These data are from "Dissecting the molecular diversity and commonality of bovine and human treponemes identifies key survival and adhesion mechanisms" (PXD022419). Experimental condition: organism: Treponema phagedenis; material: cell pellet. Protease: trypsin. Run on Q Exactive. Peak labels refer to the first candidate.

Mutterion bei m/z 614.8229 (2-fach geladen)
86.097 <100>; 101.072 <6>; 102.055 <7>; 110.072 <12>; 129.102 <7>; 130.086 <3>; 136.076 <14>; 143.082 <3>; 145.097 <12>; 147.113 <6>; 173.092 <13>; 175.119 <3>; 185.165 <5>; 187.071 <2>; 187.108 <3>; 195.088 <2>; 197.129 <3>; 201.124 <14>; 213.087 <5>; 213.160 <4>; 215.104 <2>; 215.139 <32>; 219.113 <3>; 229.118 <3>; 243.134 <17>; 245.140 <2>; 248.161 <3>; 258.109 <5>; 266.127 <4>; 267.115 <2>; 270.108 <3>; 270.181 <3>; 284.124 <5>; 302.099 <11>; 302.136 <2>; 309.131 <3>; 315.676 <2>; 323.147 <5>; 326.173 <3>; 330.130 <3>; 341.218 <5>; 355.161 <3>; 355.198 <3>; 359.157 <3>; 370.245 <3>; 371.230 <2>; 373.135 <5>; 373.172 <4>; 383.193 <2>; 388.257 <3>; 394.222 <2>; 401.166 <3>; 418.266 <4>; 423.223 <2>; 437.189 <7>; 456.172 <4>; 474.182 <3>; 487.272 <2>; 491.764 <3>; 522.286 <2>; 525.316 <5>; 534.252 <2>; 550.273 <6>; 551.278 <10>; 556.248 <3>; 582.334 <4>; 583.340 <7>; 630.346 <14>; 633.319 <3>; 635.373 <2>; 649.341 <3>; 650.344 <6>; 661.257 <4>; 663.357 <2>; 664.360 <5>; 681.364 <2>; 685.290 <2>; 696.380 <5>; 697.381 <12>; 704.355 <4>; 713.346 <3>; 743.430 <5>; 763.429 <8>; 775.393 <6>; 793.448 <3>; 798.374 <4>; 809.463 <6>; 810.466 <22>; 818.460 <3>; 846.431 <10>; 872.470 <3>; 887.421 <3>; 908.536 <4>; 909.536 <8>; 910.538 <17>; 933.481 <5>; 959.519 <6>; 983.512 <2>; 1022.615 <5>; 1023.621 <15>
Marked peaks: immonium L/I 86.10; immonium Q 101.07; immonium E 102.06; y1-H2O+ 129.10; y1-NH3+ 130.09; y1+ 147.11; a2+ 201.12; b2+ 229.12; y2+ 248.16; internal PDG 270.11; y6++ 315.68; internal LPD 326.17; internal LPDG 383.19; y4+ 418.27; y9-H2O++ 491.76; y6+ 630.35; y7+ 743.43; y8+ 872.47; y9-NH3+ 983.51
Best match: DIQELPDGITK
Assignment confidence: high, 99%
Modifications: none
Chemical formula: C53H89N13O20
Calculated mass: 1227.6347 Da
Precursor error: -2.8 ppm
Intensity explained: 30%